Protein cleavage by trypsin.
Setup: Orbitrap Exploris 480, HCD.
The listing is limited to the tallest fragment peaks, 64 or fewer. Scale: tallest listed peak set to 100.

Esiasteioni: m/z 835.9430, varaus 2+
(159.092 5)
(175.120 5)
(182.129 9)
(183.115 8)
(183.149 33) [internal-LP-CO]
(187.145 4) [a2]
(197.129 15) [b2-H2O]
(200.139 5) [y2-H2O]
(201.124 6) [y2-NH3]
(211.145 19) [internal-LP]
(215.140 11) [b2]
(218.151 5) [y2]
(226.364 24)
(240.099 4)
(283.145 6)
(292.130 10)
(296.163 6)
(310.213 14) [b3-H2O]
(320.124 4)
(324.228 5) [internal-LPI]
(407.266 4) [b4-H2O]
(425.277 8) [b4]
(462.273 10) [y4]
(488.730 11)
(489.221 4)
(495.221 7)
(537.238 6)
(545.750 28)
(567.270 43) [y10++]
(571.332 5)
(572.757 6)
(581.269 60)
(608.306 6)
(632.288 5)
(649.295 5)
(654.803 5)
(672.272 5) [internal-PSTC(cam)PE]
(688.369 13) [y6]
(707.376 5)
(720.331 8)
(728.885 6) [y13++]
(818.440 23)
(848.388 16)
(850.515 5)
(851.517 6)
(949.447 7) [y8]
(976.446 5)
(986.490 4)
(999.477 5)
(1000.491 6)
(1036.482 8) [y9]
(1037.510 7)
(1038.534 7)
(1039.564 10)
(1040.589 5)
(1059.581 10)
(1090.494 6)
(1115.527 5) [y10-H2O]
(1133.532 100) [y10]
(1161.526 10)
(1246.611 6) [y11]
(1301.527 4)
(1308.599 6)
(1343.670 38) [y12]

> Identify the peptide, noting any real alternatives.
LTLPIPSTC(cam)PEPFAK - 0.99